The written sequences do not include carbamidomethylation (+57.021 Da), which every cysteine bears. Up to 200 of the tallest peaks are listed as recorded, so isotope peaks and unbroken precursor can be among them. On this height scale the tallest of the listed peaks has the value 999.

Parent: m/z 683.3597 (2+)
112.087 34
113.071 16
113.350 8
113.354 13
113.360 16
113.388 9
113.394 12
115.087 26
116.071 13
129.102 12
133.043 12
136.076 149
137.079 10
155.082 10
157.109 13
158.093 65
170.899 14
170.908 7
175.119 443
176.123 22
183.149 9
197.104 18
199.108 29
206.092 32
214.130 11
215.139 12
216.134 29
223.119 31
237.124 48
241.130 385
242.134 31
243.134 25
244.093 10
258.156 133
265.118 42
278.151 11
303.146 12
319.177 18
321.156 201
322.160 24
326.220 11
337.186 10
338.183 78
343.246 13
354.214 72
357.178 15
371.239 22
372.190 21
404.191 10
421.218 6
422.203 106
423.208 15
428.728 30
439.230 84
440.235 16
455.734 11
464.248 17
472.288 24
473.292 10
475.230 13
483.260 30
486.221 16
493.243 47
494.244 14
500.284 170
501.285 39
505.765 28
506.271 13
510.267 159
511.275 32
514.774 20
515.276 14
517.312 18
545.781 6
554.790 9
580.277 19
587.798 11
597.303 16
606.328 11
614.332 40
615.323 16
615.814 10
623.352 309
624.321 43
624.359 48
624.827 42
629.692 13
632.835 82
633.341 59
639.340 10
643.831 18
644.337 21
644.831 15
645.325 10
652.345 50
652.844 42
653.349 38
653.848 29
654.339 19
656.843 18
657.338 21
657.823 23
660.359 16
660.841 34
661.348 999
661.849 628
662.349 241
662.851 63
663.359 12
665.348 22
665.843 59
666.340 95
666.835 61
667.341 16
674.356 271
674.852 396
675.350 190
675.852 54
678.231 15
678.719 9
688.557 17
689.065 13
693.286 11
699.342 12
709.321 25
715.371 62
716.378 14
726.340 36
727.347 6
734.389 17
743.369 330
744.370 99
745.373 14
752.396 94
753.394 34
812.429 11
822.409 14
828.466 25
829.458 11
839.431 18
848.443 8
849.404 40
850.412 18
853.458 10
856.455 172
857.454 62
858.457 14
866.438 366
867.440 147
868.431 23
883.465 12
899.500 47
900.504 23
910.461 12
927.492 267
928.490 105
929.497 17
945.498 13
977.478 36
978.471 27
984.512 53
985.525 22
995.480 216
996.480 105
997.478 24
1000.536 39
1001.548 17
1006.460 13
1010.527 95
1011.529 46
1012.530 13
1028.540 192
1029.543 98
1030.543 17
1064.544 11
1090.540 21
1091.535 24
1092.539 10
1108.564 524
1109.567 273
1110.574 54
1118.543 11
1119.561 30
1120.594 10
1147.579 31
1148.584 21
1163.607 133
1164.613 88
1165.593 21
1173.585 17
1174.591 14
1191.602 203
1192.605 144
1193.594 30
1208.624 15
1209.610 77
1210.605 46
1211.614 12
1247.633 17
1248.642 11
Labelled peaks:
y1 +R 175.119
y2 +Y 338.183
y3 +T 439.230
y4 +A 510.267
y5 +I 623.352
y6 +E 752.396
y7 +N 866.438
y8 +E 995.480
y9 +L 1108.564
y9++ 554.790
y10++ +R 632.835
b2 +TR 258.156
b3 +L 371.239
b4 +E 500.284
b5 +N 614.332
b6 +E 743.369
b6++ 372.190
b7 +I 856.455
b7++ 428.728
b8 +A 927.492
b8++ 464.248
b9 +T 1028.540
b9++ 514.774
b10 +Y 1191.602
y1-H2O 157.109
y1-NH3 158.093
y2-NH3 321.156
y3-H2O 421.218
y3-NH3 422.203
y4-NH3 493.243
y5-NH3 606.328
y6-H2O 734.389
y7-NH3 849.404
y8-H2O 977.478
y9-NH3 1091.535
y9-H2O++ 545.781
y10-NH3 1247.633
y10-NH3++ 624.321
b2-NH3 241.130
b3-NH3 354.214
b4-NH3 483.260
b5-NH3 597.303
b6-NH3 726.340
b7-NH3 839.431
b8-NH3 910.461
b8-NH3++ 455.734
b9-H2O 1010.527
b9-H2O++ 505.765
b10-H2O 1173.585
a3 343.246
a4 472.288
a6 715.371
a8 899.500
a10 1163.607
parent-H2O++ 674.356
parent-NH3++ 674.852
LE-CO internal 215.139
TY-CO internal 237.124
LE internal 243.134
EN internal 244.093
TY internal 265.118
LEN internal 357.178
LENE internal 486.221
imm. R-NH3 112.087
imm. Y 136.076
imm. Y M+1 137.079
y1 M+1 176.123
b2-NH3 M+1 242.134
y2-NH3 M+1 322.160
y3-NH3 M+1 423.208
y3 M+1 440.235
a4 M+1 473.292
y4-NH3 M+1 494.244
b4 M+1 501.285
b9-H2O++ M+1 506.271
y4 M+1 511.275
b9++ M+1 515.276
y5 M+1 624.359
y10-NH3++ M+1 624.827
y10++ M+1 633.341
parent-NH3++ M+1 675.350
parent-NH3++ M+2 675.852
a6 M+1 716.378
b6-NH3 M+1 727.347
b6 M+1 744.370
b6 M+2 745.373
y6 M+1 753.394
y7-NH3 M+1 850.412
b7 M+1 857.454
b7 M+2 858.457
y7 M+1 867.440
a8 M+1 900.504
b8 M+1 928.490
b8 M+2 929.497
y8 M+1 996.480
y8 M+2 997.478
b9-H2O M+1 1011.529
b9-H2O M+2 1012.530
b9 M+1 1029.543
b9 M+2 1030.543
y9-NH3 M+1 1092.539
y9 M+1 1109.567
y9 M+2 1110.574
a10 M+1 1164.613
b10-H2O M+1 1174.591
b10 M+1 1192.605
y10-NH3 M+1 1248.642
Assignment: TRLENEIATYR (confidence 0.99)
Molecular formula: C58H96N18O20; Source protein: Keratin, type I cuticular Ha8 (KRT38, O76015); Protein positions: 395-405; Protein's organism: Homo sapiens; Neutral mass: 1364.705 Da

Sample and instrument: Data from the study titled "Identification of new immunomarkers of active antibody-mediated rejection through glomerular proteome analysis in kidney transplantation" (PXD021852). Source organism: Homo sapiens. Digestion was done with trypsin. Spectrometer: Orbitrap Fusion Lumos.